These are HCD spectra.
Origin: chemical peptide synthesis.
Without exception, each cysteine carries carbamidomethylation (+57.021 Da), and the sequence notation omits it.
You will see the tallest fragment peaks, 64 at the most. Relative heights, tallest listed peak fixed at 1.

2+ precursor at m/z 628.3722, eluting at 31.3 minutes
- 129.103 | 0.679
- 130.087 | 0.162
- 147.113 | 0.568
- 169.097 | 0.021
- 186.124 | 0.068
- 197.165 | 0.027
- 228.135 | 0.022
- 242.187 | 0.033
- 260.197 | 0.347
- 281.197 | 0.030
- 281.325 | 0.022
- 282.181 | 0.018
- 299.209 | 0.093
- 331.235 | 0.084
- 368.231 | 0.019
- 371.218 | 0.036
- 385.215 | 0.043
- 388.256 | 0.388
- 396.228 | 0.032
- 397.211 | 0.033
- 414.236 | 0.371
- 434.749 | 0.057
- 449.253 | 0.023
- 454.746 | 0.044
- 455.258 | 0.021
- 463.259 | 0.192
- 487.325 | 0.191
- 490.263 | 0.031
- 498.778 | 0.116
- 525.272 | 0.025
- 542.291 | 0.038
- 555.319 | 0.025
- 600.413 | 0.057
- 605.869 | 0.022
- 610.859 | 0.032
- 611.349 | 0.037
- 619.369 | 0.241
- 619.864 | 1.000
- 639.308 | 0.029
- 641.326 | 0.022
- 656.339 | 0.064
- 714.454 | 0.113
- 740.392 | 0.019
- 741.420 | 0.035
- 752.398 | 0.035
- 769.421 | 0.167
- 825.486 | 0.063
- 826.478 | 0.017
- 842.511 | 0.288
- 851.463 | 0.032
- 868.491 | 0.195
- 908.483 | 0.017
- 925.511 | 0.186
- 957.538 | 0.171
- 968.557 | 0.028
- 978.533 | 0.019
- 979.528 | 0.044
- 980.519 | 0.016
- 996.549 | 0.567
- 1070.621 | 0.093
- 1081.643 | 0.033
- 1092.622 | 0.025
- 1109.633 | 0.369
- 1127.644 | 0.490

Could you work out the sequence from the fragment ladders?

Precursor m/z = 628.3722, charge = 2+, neutral mass = 1254.730 Da.

y-ion ladder, read starting at the C-terminus, from H2O plus a proton (19.018):
y1 147.113: +128.095 = K
y2 260.197: +113.084 = L/I
y3 331.235: +71.038 = A
y4 388.256: +57.021 = G
y5 487.325: +99.069 = V
y6 600.413: +113.088 = L/I
y7 714.454: +114.041 = N
y8 842.511: +128.057 = Q
y9 957.538: +115.027 = D
y10 1070.621: +113.083 = L/I
y11 1127.644: +57.023 = G
Beyond the last y ion, up to the whole peptide (MH+): 128.09 = K

Stepping through the b ions from the N-terminus, beginning from a proton (1.007):
b2 186.124: +185.117 = a gap that may be G + K (this step gives no order)
b3 299.209: +113.085 = L/I
b4 414.236: +115.027 = D
b5 542.291: +128.055 = Q
b6 656.339: +114.048 = N
b7 769.421: +113.082 = L/I
b8 868.491: +99.070 = V
b9 925.511: +57.020 = G
b10 996.549: +71.038 = A
b11 1109.633: +113.084 = L/I
Between the last b ion and the whole peptide (MH+ - H2O): 128.09 = K

The spectrum is assigned to KGLDQNIVGAIK, calculated mass 1254.730 Da. Telling L from I takes more than these masses.

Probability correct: 0.99
Explained peaks: y1-H2O at 129.103; y1-NH3 at 130.087; y1 at 147.113; b2-NH3 at 169.097; b2 at 186.124; internal NI at 228.135; y2-H2O at 242.187; y2 at 260.197; b3-H2O at 281.197; b3-NH3 at 282.181; b3 at 299.209; y3 at 331.235; b7++ at 385.215; y4 at 388.256; b4-H2O at 396.228; b4-NH3 at 397.211; b4 at 414.236; b8++ at 434.749; b9-NH3++ at 454.746; b9++ at 463.259; y5 at 487.325; b10-NH3++ at 490.263; b10++ at 498.778; b5-NH3 at 525.272; b5 at 542.291; b11++ at 555.319; y6 at 600.413; p-H2O++ at 619.369; p-NH3++ at 619.864; b6-NH3 at 639.308; b6 at 656.339; y7 at 714.454; b7-NH3 at 752.398; b7 at 769.421; y8-NH3 at 825.486; y8 at 842.511; b8-NH3 at 851.463; b8 at 868.491; b9-NH3 at 908.483; b9 at 925.511; y9 at 957.538; a10 at 968.557; b10-H2O at 978.533; b10-NH3 at 979.528; b10 at 996.549; y10 at 1070.621; a11 at 1081.643; b11 at 1109.633; y11 at 1127.644